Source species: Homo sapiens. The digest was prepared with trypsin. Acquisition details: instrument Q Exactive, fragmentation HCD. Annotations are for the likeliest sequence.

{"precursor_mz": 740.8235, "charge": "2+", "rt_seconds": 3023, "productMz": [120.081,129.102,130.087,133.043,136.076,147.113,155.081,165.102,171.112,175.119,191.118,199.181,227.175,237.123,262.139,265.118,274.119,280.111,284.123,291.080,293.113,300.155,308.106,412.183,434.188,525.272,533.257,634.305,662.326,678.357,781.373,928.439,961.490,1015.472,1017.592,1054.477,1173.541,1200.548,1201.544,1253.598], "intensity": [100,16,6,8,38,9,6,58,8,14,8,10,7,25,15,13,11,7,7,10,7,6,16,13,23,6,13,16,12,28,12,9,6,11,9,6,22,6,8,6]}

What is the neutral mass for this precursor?
Neutral mass: 1479.632 Da; formula: (m/z − 1.00728) × 2.

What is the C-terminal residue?
Lysine [K].

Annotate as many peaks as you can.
{"imm. F": 120.08, "y4": 434.19, "y11": 1173.54, "b2": 308.11, "y6": 634.31, "y1-H2O": 129.10, "y2": 262.14, "y5": 533.26, "y7": 781.37, "y9": 1015.47, "y1": 147.11, "y8": 928.44, "imm. C(cam)": 133.04, "a2": 280.11, "y1-NH3": 130.09}

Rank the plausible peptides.
FC[Carbamidomethyl]GTSFFTVGDDK
Reliability: 99%
Other candidates: none found